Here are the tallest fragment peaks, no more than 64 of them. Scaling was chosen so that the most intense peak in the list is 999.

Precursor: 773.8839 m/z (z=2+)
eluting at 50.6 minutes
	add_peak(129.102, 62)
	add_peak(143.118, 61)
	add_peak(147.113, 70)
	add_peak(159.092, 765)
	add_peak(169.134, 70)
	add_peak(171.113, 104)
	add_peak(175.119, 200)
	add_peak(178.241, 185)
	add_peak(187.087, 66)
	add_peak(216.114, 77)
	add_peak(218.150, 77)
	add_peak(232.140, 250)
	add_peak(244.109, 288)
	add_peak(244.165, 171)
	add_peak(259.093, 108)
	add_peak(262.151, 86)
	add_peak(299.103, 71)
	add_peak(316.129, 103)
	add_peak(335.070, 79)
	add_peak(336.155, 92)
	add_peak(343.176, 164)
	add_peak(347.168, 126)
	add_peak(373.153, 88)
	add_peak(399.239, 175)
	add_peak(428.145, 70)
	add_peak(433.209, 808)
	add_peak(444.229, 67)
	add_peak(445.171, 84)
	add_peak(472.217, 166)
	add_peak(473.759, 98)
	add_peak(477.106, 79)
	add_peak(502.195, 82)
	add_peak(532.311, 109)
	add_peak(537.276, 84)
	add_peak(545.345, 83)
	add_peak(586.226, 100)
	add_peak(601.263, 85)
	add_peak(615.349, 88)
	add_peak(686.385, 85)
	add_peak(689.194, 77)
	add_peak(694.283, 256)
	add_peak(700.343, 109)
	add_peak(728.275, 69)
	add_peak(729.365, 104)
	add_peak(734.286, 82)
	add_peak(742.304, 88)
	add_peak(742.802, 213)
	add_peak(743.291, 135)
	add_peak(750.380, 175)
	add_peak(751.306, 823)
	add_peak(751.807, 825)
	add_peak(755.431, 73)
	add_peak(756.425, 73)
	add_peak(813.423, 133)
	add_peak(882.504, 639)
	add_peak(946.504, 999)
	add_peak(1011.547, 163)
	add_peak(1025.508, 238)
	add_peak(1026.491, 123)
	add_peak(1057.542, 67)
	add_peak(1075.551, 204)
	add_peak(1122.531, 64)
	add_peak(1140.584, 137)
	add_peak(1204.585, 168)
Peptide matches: {"VGWEEPVAM[Oxidation]TGGVAK": "almost certain"}
Molecular formula: C68H107N17O22S | Theoretical neutral mass: 1545.7497 Da | Error: +2.3 ppm | Explained intensity: 39% | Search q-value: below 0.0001
Peak assignments:
	add_peak(129.102, 62) = a2
	add_peak(143.118, 61) = none
	add_peak(147.113, 70) = y1
	add_peak(159.092, 765) = immonium W
	add_peak(169.134, 70) = none
	add_peak(171.113, 104) = none
	add_peak(175.119, 200) = none
	add_peak(178.241, 185) = none
	add_peak(187.087, 66) = none
	add_peak(216.114, 77) = none
	add_peak(218.150, 77) = y2
	add_peak(232.140, 250) = none
	add_peak(244.109, 288) = none
	add_peak(244.165, 171) = none
	add_peak(259.093, 108) = none
	add_peak(262.151, 86) = none
	add_peak(299.103, 71) = none
	add_peak(316.129, 103) = none
	add_peak(335.070, 79) = none
	add_peak(336.155, 92) = none
	add_peak(343.176, 164) = b3
	add_peak(347.168, 126) = none
	add_peak(373.153, 88) = GWE internal
	add_peak(399.239, 175) = none
	add_peak(428.145, 70) = none
	add_peak(433.209, 808) = none
	add_peak(444.229, 67) = none
	add_peak(445.171, 84) = WEE internal
	add_peak(472.217, 166) = b4
	add_peak(473.759, 98) = y10^2+
	add_peak(477.106, 79) = none
	add_peak(502.195, 82) = GWEE internal
	add_peak(532.311, 109) = y6
	add_peak(537.276, 84) = none
	add_peak(545.345, 83) = none
	add_peak(586.226, 100) = none
	add_peak(601.263, 85) = b5
	add_peak(615.349, 88) = y7-CH4SO
	add_peak(686.385, 85) = y8-CH4SO
	add_peak(689.194, 77) = none
	add_peak(694.283, 256) = none
	add_peak(700.343, 109) = none
	add_peak(728.275, 69) = none
	add_peak(729.365, 104) = none
	add_peak(734.286, 82) = none
	add_peak(742.304, 88) = none
	add_peak(742.802, 213) = none
	add_peak(743.291, 135) = none
	add_peak(750.380, 175) = y8
	add_peak(751.306, 823) = none
	add_peak(751.807, 825) = none
	add_peak(755.431, 73) = none
	add_peak(756.425, 73) = none
	add_peak(813.423, 133) = none
	add_peak(882.504, 639) = y10-CH4SO
	add_peak(946.504, 999) = y10
	add_peak(1011.547, 163) = y11-CH4SO
	add_peak(1025.508, 238) = none
	add_peak(1026.491, 123) = none
	add_peak(1057.542, 67) = y11-H2O
	add_peak(1075.551, 204) = y11
	add_peak(1122.531, 64) = none
	add_peak(1140.584, 137) = y12-CH4SO
	add_peak(1204.585, 168) = y12

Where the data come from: Species sampled: Moorella thermoacetica ATCC 39073. Proteomics of the Moorella thermoacetica-CdS photosynthetic biohybrid system, aiming to clarify electron transport, CO2 fixation and energy production. Recorded for this sample: strain: ATCC 39073. Proteolytic enzyme: trypsin. The instrument was Orbitrap Fusion Lumos, and the fragmentation method was HCD.